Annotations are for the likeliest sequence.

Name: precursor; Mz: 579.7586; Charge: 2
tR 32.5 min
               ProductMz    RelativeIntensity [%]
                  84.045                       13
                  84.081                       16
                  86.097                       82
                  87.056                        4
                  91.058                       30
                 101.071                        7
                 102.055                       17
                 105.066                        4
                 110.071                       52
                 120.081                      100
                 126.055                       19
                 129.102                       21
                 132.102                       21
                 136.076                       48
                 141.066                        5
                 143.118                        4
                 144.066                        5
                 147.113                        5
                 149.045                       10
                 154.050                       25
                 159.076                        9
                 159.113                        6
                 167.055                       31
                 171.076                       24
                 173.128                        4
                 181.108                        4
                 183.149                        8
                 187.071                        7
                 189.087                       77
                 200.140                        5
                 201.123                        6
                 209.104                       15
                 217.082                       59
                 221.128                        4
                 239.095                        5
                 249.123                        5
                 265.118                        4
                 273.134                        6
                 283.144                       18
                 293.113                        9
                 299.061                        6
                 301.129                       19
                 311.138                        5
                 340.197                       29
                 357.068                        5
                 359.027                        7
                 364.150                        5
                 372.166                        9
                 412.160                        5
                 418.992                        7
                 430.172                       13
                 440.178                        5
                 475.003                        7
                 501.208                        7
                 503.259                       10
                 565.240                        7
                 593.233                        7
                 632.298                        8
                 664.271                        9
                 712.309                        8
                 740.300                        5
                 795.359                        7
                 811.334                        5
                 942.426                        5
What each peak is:
E-H2O immonium: 84.045
L/I immonium: 86.097
E immonium: 102.055
H immonium: 110.071
F immonium: 120.081
y1: 132.102
Y immonium: 136.076
int. HA-CO: 181.108
a2: 189.087
int. HA: 209.104
b2: 217.082
int. YE-CO: 265.118
int. YH-CO: 273.134
int. FY-CO: 283.144
int. YE: 293.113
int. YH: 301.129
int. FY: 311.138
y3: 340.197
b3: 364.150
int. YHA: 372.166
int. EYH-H2O: 412.160
int. EYH: 430.172
int. EFY: 440.178
int. EYHA: 501.208
y4: 503.259
int. YEYH: 593.233
y5: 632.298
y6: 795.359
y7: 942.426
Suggested sequence: SEFYEYHAL
Match confidence: 0.99
Chemical formula: C55H71N11O17
Error: -0.3 ppm
Share of listed intensity explained: 66%
Cleavages seen: 6 of 8
Protein match: RUN and FYVE domain-containing protein 2 (RUFY2, Q8WXA3)

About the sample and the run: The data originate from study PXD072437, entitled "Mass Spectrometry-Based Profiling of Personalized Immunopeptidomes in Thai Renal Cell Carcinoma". Species: Homo sapiens. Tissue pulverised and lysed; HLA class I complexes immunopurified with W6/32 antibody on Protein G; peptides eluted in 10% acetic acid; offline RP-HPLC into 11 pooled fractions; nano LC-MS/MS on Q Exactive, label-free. Recorded for this sample: material: kidney tumour tissue; clinical group: renal cell carcinoma; extract: HLA class I immunopeptides (W6/32 immunoprecipitation); fraction: 4. No protease step here; the peptides were measured undigested. Instrument | Q Exactive HF.